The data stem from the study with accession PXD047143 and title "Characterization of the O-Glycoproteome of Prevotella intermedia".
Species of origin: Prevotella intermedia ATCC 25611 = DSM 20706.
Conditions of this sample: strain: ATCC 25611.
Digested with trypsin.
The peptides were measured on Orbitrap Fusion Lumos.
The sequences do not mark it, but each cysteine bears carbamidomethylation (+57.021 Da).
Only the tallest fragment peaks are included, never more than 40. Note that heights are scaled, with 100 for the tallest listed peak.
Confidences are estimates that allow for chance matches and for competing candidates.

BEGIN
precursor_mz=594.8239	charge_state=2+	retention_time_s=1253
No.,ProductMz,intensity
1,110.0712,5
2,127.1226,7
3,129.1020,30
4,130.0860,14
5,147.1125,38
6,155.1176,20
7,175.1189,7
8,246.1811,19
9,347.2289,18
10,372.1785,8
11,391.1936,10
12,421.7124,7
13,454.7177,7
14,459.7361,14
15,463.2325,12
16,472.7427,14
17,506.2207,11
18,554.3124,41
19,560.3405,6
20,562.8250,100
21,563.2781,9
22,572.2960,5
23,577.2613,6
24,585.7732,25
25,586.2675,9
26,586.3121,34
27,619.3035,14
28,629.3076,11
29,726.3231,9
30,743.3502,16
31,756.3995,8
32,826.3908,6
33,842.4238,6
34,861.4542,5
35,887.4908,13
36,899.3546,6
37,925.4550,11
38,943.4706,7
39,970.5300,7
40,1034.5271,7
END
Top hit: [+26.0157]-KM[+15.9949]NNVNVTVK
Assignment confidence: 90%
Next best: none close
Modified residues: an acetaldehyde adduct on the N-terminus and oxidation on M2
Calculated mass: 1187.6332 Da
Cleavages seen: 7 of 9
Measured neutral mass: 1187.633 Da
Annotation: a1 at 127.1226 | y1-18 at 129.1020 | y1-17 at 130.0860 | y1 at 147.1125 | b1 at 155.1176 | y2 at 246.1811 | y3 at 347.2289 | b6(2+) at 372.1785 | b7(2+) at 421.7124 | b8-18(2+) at 463.2325 | y5 at 560.3405 | parent-64(2+) at 562.8250 | parent-17(2+) at 586.3121 | b5 at 629.3076 | b6-17 at 726.3231 | b6 at 743.3502 | b7 at 842.4238 | y8 at 887.4908 | b8-18 at 925.4550 | b8 at 943.4706 | y9-64 at 970.5300 | y9 at 1034.5271